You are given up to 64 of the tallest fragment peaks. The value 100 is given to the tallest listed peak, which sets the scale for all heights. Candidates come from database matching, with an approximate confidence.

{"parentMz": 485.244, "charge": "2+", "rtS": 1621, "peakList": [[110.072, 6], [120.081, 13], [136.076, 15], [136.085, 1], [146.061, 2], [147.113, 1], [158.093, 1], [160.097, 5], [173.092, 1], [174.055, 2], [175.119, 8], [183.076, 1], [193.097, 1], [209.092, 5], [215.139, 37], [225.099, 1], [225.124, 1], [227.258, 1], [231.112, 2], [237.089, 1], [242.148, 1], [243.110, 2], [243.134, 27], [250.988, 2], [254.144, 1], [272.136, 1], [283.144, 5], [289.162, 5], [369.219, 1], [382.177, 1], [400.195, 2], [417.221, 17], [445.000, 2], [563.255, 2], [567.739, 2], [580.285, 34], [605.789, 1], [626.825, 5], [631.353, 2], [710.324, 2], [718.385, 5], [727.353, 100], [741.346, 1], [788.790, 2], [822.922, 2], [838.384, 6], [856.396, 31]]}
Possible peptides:
#1 LQ[Deamidated]FYQNR: 0.99
Intensity explained: 81%
Neutral mass: 968.473 Da
Fragment assignments: 120.081 (Imm-F); 136.076 (Imm-Y); 158.093 (y1-NH3); 175.119 (y1); 215.139 (a2); 225.124 (b2-H2O); 243.110 (int(QN)); 243.134 (b2); 272.136 (y2-NH3); 289.162 (y2); 400.195 (y3-NH3); 417.221 (y3); 563.255 (y4-NH3); 580.285 (y4); 710.324 (y5-NH3); 727.353 (y5); 856.396 (y6)

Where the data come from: The sample was prepared from Homo sapiens. Proteins were proteolysed with trypsin. Fragmentation technique: HCD.